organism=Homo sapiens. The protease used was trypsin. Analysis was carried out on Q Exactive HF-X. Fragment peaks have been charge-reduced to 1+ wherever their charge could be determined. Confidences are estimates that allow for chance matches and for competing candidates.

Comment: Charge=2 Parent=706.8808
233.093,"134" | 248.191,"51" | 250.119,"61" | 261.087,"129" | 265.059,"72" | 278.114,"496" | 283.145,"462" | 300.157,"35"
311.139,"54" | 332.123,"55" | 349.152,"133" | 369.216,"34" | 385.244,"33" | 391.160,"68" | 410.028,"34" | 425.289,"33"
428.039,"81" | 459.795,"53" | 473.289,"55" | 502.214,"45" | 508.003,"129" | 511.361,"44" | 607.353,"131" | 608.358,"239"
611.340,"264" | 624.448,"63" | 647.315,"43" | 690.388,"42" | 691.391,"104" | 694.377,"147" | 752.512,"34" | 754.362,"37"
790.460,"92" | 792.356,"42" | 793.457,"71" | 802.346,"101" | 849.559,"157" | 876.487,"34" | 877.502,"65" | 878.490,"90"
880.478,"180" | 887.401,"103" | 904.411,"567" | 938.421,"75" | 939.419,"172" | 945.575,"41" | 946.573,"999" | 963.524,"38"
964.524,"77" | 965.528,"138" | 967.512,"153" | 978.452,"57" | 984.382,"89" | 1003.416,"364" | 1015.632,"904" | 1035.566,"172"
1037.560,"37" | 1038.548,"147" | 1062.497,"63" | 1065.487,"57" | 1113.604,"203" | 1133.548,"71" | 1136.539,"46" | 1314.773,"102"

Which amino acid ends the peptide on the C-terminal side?
Residue: lysine (K).

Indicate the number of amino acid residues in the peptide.
12 residues long.

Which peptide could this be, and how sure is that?
GEIPS[Phospho]PQLTR[Label:13C(6)]PK[Label:2H(4)]
Certainty: 99%

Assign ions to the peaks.
y2: 248.191
y4: 511.361
y5: 624.448
y6: 752.512
y7: 849.559
y7++: 425.289
y9: 1113.604
b3: 300.157
y8-H3PO4++: 459.795
y9-H3PO4: 1015.632